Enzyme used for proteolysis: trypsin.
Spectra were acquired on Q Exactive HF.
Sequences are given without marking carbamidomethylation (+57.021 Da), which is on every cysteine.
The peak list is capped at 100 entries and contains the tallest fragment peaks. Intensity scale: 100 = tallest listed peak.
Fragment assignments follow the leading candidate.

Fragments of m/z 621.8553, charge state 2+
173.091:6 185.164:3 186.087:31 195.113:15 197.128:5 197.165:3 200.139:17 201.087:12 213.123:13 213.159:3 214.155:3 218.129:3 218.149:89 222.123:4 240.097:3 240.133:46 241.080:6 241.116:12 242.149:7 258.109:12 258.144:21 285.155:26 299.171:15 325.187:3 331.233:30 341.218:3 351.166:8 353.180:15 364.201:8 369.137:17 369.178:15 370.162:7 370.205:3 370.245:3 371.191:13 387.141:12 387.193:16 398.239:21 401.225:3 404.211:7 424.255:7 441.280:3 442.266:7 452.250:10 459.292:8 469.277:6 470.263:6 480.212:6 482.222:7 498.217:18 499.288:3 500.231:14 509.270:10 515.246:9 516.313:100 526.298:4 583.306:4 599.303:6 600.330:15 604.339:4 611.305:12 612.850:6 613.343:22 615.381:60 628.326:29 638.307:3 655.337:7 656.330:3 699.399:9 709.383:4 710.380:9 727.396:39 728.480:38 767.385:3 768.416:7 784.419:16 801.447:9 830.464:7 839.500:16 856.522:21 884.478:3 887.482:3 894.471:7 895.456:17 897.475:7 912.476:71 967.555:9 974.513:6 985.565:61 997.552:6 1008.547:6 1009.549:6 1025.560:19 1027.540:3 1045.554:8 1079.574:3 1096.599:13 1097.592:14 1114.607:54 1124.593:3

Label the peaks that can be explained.
y2 (218.149), y3 (331.233), y4 (459.292), y5 (516.313), y6 (615.381), y8 (856.522), y9 (985.565), y10 (1114.607), b2 (258.144), b4 (515.246), b5 (628.326), b6 (727.396), b6^2 (364.201), b7 (784.419), b8 (912.476), b9 (1025.560), b10 (1096.599), y2-18 (200.139), y4-18 (441.280), y4-17 (442.266), y5-17 (499.288), y8-17 (839.500), y9-18 (967.555), b2-18 (240.133), b2-17 (241.116), b3-18 (369.178), b3-17 (370.162), b4-17 (498.217), b5-17 (611.305), b6-18 (709.383), b7-17 (767.385), b8-18 (894.471), b8-17 (895.456), b10-17 (1079.574), a5 (600.330), a6 (699.399), a8 (884.478), parent-18^2 (612.850), parent-17^2 (613.343), internal LV-28 (185.164), internal GQ (186.087), internal LV (213.159), internal QL-28 (214.155), internal EQ-18 (240.097), internal QL (242.149), internal EQ (258.109), internal VGQ (285.155), internal GQI (299.171), internal QLV (341.218), internal EQL-18 (353.180), internal GQIA (370.205), internal EQL (371.191), internal QLVG (398.239), internal EQLV (470.263), internal EEQL (500.231)

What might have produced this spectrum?
KEEQLVGQIAK
Probability: 0.99

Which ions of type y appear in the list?
y2, y3, y4, y5, y6, y8, y9 and y10.

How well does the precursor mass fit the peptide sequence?
theoretical_mz=621.8563; error=-1.5 ppm.

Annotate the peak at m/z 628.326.
Peak at m/z 628.326, assigned b5: the first 5 residues (KEEQL), charge 1+.

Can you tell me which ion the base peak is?
m/z 516.313 is labelled y5, which refers to the last 5 residues (GQIAK), charge 1+.